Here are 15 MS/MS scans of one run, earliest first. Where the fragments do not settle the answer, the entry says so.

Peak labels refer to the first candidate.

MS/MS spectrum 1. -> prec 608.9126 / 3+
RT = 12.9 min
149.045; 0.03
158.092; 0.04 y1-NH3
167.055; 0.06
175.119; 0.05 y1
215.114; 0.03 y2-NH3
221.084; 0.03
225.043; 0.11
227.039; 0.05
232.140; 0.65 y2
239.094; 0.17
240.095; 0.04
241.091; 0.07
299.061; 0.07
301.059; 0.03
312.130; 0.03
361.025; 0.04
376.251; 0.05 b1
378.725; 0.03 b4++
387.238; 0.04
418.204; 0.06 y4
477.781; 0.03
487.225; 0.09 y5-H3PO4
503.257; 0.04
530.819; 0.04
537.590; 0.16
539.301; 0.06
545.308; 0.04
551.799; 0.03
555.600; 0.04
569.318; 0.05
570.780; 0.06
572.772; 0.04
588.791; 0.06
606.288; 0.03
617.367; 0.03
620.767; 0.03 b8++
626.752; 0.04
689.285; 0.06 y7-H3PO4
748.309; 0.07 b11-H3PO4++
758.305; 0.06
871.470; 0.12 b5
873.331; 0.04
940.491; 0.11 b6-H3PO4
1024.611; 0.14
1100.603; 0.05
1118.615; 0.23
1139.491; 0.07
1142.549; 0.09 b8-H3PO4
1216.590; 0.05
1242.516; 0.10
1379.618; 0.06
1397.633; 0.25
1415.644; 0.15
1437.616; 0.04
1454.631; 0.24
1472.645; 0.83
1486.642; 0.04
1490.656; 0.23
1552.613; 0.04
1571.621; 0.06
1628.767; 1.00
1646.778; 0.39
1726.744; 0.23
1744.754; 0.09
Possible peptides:
  (+304.21)-AHSRDS(+79.97)SDS(+79.97)ADGR [firm]
Matched intensity: 20%

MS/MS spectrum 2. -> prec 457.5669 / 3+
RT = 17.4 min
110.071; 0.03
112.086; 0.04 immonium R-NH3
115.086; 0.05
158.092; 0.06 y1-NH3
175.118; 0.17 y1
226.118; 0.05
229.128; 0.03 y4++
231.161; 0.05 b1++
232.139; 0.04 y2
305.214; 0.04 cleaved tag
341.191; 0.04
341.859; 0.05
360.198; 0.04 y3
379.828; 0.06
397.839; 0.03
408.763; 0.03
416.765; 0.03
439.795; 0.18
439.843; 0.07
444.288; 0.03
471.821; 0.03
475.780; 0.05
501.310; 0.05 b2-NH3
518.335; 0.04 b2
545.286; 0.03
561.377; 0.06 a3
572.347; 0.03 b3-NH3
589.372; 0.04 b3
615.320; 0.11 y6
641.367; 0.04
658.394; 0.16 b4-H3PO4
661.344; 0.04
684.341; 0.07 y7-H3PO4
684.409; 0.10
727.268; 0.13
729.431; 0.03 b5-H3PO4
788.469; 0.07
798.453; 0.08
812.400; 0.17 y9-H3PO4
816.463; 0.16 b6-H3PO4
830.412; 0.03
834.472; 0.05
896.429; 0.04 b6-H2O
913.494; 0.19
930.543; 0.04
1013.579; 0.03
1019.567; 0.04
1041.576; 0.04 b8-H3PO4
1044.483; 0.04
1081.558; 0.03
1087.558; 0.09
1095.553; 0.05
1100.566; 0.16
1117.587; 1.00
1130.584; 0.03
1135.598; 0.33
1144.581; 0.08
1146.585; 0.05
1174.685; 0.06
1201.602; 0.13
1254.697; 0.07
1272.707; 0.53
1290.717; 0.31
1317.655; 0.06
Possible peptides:
  (+304.21)-RGAS(+79.97)ASPQGR [good]
Matched intensity: 24%

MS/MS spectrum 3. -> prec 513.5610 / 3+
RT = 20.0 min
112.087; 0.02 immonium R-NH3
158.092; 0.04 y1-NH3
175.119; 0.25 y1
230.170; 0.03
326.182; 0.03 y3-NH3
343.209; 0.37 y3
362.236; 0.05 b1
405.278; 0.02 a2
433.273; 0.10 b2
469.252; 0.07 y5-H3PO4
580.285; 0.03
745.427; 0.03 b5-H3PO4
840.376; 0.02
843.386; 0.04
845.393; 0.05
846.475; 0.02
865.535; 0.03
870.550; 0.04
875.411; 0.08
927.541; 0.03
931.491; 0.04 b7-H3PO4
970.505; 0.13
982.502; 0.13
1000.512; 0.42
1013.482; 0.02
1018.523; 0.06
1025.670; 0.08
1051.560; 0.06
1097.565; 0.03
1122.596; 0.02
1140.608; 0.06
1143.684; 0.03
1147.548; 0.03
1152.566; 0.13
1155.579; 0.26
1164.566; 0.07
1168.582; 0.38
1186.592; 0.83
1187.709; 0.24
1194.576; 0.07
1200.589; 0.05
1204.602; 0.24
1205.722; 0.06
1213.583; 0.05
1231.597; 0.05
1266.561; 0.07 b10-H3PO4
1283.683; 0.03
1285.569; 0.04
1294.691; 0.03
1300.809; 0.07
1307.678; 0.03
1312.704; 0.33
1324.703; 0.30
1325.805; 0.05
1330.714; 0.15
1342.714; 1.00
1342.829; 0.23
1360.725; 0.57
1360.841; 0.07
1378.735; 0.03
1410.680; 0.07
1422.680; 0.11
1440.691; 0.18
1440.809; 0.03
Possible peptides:
  (+304.21)-GAS(+79.97)SREGS(+79.97)PAR [tentative]
  (+304.21)-GASS(+79.97)REGS(+79.97)PAR [tentative]
Positional isomers that this scan does not fully resolve.

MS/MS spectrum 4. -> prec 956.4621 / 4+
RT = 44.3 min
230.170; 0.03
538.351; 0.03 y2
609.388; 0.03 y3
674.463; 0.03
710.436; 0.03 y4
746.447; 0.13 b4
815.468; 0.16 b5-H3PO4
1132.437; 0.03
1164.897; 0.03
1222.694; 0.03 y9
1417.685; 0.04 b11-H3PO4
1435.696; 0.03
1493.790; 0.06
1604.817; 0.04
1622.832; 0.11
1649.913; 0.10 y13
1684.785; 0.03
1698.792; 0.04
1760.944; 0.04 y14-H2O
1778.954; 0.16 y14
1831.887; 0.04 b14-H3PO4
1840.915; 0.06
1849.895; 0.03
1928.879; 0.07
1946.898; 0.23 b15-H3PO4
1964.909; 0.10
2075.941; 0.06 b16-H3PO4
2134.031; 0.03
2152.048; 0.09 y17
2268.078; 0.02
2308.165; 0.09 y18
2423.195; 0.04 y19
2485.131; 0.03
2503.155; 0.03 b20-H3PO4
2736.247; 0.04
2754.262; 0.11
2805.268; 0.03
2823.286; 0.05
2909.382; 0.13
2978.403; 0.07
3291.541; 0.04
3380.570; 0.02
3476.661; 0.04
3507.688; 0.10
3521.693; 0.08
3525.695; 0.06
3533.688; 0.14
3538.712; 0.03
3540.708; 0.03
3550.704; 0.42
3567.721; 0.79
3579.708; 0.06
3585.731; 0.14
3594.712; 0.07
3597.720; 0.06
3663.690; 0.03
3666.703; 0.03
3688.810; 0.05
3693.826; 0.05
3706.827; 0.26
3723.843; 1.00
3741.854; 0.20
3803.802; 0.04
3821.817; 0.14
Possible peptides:
  (+304.21)-GLRDS(+79.97)PSSSEDREEDEPSSRPVTSQTASK(+304.21) [fair]
  (+304.21)-GLRDSPS(+79.97)SSEDREEDEPSSRPVTSQTASK(+304.21) [speculative]
  (+304.21)-GLRDSPSS(+79.97)SEDREEDEPSSRPVTSQTASK(+304.21) [speculative]
Positional isomers that this scan does not fully resolve.

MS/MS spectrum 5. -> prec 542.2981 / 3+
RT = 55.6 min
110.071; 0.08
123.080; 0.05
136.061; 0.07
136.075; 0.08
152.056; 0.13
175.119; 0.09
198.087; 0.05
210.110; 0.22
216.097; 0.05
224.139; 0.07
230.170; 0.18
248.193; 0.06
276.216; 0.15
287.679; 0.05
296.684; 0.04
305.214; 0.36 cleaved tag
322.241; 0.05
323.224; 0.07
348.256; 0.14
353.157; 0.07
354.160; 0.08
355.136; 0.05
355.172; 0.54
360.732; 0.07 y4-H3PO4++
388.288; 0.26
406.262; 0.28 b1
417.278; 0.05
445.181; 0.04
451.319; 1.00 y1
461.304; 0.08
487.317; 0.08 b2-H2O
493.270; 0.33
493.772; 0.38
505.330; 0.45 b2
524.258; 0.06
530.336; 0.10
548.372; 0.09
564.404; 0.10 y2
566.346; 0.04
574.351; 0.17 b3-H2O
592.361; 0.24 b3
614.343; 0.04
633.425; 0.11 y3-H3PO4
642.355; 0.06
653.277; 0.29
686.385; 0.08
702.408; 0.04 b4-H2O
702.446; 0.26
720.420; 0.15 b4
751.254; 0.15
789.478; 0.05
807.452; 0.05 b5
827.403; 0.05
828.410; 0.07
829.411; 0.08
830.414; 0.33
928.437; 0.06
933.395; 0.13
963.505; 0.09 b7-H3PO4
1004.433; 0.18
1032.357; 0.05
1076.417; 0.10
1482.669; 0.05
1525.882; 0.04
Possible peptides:
  (+304.21)-TVSQSSS(+79.97)LK(+304.21) [fair]
  (+304.21)-TVSQSS(+79.97)SLK(+304.21) [speculative]
Positional isomers that this scan does not fully resolve.

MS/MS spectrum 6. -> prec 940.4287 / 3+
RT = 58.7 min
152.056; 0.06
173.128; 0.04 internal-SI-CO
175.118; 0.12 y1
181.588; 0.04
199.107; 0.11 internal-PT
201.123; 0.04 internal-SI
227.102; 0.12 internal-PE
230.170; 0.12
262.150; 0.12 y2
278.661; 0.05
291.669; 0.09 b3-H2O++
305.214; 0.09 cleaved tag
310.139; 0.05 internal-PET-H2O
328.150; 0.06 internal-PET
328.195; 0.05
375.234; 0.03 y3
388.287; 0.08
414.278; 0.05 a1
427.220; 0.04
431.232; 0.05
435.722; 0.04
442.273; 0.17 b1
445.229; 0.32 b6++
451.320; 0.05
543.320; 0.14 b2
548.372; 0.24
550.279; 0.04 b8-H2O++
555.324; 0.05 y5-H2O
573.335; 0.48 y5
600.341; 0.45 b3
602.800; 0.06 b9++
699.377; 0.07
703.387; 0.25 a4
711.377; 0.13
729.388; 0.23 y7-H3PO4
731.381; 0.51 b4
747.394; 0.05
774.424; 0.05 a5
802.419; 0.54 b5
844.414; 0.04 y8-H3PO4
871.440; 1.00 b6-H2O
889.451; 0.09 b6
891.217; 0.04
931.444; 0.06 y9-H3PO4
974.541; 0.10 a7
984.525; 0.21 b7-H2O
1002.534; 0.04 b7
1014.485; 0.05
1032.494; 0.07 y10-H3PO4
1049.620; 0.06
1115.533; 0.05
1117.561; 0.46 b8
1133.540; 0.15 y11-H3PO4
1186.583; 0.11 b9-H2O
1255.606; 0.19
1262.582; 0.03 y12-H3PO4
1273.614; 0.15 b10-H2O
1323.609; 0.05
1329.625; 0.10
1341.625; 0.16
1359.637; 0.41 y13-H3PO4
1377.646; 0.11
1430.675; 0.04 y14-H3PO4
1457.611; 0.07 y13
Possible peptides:
  (+304.21)-HTGMASIDSSAPETTSDSS(+79.97)PTLSR [good]
  (+304.21)-HTGMASIDSSAPETTSDS(+79.97)SPTLSR [speculative]
Positional isomers that this scan does not fully resolve.
Matched intensity: 80%

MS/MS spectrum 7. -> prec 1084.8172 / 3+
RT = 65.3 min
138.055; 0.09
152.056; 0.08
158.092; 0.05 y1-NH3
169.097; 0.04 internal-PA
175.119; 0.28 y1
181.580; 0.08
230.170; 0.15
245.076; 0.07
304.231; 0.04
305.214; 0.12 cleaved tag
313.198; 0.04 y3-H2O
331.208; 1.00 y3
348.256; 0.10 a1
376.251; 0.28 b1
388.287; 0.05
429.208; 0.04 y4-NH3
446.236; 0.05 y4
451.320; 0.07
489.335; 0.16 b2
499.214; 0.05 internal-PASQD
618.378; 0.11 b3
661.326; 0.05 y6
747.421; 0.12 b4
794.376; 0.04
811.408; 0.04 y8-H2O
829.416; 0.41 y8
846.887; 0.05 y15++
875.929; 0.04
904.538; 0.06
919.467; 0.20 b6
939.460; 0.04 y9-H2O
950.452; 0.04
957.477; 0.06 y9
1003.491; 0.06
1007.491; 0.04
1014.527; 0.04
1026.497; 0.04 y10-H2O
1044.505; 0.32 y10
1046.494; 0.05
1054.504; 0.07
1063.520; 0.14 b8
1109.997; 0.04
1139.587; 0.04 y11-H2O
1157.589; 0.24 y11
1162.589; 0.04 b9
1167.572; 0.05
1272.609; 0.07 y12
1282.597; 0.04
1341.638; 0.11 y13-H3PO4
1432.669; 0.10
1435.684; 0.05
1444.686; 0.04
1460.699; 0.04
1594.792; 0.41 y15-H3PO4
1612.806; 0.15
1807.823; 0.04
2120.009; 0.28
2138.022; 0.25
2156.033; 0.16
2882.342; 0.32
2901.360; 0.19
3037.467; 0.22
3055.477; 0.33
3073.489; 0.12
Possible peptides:
  (+304.21)-ALEEGDGSVSGSS(+79.97)PRS(+79.97)DISQPASQDGVR [good]
  (+304.21)-ALEEGDGSVS(+79.97)GSSPRS(+79.97)DISQPASQDGVR [speculative]
Positional isomers that this scan does not fully resolve.
Matched intensity: 57%

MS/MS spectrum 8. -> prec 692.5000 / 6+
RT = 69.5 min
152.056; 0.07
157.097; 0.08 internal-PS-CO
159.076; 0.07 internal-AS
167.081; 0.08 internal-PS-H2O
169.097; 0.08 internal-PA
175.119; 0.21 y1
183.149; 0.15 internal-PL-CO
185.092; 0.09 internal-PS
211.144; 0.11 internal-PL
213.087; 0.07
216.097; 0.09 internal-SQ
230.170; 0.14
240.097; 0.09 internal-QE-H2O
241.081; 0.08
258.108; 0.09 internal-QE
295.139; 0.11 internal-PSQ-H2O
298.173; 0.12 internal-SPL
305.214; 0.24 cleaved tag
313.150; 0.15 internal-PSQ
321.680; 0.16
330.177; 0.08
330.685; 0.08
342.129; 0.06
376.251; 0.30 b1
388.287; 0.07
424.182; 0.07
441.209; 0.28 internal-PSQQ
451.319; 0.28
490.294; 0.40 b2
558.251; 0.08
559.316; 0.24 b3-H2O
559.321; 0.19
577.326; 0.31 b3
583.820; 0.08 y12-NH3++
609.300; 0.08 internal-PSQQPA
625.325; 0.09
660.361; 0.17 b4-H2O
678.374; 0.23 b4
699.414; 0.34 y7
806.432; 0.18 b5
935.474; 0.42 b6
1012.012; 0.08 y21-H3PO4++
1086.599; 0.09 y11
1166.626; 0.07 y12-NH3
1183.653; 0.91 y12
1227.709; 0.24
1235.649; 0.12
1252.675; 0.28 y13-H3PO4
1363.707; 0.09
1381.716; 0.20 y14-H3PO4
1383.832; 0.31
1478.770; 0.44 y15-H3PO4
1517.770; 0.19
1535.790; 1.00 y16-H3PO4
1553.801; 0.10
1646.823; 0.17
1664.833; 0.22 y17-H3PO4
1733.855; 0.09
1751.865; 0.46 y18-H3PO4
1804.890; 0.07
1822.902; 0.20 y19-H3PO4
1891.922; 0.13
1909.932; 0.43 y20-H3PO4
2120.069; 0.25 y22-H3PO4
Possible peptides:
  (+304.21)-ANSTQEPSQQPASSGASPLSASEGPES(+79.97)PGSSRPSVAGLR [firm]
Matched intensity: 76%

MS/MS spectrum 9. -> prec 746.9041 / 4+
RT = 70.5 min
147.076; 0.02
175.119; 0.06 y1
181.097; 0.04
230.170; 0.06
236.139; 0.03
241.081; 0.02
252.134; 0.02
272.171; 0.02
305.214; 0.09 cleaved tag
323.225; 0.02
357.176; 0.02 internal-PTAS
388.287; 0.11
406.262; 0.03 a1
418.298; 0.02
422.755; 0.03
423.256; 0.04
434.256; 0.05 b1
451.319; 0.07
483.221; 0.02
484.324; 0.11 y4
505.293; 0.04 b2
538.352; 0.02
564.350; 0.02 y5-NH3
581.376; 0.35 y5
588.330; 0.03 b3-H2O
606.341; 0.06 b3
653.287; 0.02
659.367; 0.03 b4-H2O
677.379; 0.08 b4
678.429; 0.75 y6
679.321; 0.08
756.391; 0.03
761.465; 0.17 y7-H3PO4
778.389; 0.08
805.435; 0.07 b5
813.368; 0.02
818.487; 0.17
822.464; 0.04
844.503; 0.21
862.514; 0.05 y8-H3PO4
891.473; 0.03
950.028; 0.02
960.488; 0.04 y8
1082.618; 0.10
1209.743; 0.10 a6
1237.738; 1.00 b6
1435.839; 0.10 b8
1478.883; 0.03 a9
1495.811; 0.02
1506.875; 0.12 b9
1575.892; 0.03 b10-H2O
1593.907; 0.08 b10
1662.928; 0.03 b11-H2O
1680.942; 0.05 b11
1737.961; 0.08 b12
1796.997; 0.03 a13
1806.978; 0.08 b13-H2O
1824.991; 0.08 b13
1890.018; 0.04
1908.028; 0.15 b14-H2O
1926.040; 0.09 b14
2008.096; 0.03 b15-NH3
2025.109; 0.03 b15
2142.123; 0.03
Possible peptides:
  (+304.21)-EATAQK(+304.21)PTASSGSTVTT(+79.97)PPPLVR [good]
Matched intensity: 74%

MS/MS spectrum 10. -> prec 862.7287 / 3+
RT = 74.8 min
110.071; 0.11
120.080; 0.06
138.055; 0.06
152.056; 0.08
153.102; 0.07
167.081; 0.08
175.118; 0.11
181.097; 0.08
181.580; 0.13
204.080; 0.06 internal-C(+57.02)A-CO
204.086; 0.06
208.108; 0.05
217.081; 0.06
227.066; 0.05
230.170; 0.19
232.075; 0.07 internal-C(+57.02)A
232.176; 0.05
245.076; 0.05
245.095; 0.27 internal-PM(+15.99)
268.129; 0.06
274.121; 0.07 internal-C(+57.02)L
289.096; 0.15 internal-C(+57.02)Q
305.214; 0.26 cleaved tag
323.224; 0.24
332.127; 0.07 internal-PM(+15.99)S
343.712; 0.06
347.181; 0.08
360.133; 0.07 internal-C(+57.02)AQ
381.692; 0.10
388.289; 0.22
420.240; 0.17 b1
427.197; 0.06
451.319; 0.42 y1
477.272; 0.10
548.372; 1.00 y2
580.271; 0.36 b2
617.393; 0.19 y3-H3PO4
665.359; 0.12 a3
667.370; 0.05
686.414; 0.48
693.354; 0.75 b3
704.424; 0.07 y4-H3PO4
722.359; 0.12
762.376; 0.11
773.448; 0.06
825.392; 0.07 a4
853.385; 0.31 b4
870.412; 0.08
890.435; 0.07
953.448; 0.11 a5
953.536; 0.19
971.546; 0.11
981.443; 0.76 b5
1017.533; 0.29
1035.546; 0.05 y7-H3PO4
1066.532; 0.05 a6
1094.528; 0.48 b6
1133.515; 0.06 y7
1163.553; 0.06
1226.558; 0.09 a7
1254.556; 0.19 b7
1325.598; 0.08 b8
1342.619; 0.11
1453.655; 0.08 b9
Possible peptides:
  (+304.21)-DC(+57.02)LC(+57.02)QLC(+57.02)AQPM(+15.99)SSS(+79.97)PK(+304.21) [good]
  (+304.21)-DC(+57.02)LC(+57.02)QLC(+57.02)AQPM(+15.99)SS(+79.97)SPK(+304.21) [speculative]
Positional isomers that this scan does not fully resolve.
Matched intensity: 62%

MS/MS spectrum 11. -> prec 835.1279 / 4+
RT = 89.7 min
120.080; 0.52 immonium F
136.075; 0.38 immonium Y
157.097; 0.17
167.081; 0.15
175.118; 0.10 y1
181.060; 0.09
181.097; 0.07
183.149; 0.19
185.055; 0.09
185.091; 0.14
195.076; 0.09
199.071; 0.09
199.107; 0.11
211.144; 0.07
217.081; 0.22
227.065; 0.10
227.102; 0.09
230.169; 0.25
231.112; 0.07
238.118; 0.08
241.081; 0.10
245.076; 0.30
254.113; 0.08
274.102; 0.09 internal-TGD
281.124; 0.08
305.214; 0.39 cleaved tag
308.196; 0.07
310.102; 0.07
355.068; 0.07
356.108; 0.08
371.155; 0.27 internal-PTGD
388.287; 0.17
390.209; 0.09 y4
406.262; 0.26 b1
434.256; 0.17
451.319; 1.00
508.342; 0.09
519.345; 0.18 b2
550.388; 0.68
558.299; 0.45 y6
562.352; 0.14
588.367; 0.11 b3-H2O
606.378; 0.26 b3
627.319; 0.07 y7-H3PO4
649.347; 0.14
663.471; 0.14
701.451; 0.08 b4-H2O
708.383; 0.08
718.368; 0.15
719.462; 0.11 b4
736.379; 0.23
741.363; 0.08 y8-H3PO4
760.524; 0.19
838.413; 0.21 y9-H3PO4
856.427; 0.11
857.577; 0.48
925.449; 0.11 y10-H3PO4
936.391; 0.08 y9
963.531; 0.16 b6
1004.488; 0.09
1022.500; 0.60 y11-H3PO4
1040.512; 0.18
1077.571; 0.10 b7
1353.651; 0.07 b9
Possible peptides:
  (+304.21)-TISIDENM(+15.99)EPSPTGDFYPSPNS(+79.97)PAAGSR [firm]
Matched intensity: 41%

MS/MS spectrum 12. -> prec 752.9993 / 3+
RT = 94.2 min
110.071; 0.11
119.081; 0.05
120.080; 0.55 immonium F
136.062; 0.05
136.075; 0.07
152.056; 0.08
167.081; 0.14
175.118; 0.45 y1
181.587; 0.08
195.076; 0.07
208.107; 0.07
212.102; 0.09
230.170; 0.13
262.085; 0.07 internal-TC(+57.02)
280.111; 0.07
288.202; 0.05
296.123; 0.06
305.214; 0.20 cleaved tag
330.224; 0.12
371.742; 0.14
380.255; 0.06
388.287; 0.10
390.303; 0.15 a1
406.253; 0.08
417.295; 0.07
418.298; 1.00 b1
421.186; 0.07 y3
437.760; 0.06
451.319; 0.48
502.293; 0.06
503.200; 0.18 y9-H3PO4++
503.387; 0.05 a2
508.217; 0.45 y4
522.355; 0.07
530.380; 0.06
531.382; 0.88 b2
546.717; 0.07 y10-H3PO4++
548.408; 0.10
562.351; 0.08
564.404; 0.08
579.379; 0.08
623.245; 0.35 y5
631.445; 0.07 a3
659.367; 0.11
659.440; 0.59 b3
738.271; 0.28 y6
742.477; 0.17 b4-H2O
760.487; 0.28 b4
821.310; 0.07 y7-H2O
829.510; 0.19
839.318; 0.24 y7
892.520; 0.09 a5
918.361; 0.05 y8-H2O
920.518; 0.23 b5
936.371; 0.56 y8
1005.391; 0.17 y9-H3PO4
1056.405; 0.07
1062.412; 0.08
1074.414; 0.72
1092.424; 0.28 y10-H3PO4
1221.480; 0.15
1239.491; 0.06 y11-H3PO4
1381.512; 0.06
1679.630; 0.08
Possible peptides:
  (+304.21)-LLQTC(+57.02)FSS(+79.97)PTDDSMDR [firm]
Matched intensity: 64%

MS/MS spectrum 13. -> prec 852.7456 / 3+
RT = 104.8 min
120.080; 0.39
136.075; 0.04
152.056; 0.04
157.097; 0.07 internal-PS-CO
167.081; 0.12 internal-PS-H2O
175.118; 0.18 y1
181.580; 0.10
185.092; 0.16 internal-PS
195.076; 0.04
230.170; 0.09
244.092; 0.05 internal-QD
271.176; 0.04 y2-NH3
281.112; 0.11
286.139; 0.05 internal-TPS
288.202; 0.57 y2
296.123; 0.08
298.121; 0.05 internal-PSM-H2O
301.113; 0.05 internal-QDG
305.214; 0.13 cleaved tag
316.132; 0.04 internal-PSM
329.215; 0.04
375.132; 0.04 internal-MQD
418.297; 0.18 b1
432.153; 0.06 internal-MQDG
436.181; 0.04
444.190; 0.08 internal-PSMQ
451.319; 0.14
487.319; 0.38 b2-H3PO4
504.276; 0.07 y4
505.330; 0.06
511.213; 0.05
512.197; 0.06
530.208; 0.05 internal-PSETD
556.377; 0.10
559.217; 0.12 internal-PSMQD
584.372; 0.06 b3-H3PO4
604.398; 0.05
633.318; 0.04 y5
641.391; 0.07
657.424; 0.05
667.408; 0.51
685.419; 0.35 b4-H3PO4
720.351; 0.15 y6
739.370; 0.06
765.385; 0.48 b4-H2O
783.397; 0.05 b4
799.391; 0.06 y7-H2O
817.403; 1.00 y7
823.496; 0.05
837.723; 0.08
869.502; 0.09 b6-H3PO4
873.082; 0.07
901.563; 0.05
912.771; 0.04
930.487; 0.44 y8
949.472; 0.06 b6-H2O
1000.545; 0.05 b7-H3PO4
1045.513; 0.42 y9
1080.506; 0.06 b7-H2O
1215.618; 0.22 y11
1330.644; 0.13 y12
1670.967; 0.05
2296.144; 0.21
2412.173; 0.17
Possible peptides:
  (+304.21)-LS(+79.97)PTPSMQDGLDLPSETDLR [good]
  (+304.21)-LSPT(+79.97)PSMQDGLDLPSETDLR [speculative]
Positional isomers that this scan does not fully resolve.
Matched intensity: 68%

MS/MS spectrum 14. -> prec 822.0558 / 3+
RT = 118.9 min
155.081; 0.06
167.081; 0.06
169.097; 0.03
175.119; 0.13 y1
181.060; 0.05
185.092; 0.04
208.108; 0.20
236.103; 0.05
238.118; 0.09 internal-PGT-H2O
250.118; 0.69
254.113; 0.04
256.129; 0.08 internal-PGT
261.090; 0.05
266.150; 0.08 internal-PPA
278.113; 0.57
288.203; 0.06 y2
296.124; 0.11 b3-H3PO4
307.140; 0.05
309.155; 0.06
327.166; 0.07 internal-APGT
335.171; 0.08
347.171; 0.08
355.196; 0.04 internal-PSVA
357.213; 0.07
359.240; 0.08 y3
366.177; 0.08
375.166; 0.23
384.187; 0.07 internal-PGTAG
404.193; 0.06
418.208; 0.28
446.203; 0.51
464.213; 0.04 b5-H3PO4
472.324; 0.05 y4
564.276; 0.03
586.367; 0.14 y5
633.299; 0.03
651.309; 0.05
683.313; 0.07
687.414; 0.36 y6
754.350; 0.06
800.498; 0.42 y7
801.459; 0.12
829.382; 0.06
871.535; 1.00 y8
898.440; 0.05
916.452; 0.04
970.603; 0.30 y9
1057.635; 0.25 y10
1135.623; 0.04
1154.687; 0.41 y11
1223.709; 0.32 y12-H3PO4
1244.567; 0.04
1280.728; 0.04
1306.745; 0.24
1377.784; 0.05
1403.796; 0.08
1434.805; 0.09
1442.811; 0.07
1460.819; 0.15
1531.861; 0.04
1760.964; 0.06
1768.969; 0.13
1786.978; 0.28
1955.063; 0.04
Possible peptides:
  (+42.01)-SS(+79.97)PPAPGTAGPTS(+79.97)PSVALTNLALR [fair]
  (+42.01)-S(+79.97)SPPAPGTAGPTS(+79.97)PSVALTNLALR [speculative]
  (+42.01)-SSPPAPGT(+79.97)AGPTS(+79.97)PSVALTNLALR [speculative]
Positional isomers that this scan does not fully resolve.

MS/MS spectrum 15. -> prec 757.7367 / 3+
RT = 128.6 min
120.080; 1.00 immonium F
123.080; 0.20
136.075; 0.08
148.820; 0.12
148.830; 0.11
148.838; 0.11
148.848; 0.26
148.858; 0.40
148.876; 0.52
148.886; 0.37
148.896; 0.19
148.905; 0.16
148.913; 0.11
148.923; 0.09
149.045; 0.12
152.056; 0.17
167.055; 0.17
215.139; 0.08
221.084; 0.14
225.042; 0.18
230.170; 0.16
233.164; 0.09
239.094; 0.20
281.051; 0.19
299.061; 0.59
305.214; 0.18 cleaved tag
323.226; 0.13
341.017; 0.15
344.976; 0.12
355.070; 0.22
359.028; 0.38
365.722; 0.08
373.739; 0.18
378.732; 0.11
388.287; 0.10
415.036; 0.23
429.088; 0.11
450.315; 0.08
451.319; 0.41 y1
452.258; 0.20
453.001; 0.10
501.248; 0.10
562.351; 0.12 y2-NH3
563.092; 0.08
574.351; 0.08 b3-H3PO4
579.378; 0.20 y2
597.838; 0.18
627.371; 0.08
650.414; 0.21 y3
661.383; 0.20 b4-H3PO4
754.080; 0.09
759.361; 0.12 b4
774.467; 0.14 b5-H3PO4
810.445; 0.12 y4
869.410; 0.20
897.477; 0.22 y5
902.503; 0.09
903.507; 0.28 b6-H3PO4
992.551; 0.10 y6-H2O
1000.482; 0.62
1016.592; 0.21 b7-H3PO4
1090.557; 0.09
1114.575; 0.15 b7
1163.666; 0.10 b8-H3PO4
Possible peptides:
  (+304.21)-SLS(+79.97)SLELFLSC(+57.02)AQK(+304.21) [tentative]
  (+304.21)-SLSS(+79.97)LELFLSC(+57.02)AQK(+304.21) [speculative]
  (+304.21)-S(+79.97)LSSLELFLSC(+57.02)AQK(+304.21) [speculative]
Positional isomers that this scan does not fully resolve.

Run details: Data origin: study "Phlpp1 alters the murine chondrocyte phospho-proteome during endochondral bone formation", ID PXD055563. Derived from Mus musculus. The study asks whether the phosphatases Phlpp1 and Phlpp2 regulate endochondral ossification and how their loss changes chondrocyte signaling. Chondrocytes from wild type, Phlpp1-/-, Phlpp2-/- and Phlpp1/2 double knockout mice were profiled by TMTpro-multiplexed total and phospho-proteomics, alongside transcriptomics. The sample: material: chondrocytes; extract: phosphopeptide enriched (Fe-NTA); fraction: 12. Digestion was done with trypsin. Recorded on Orbitrap Fusion Lumos.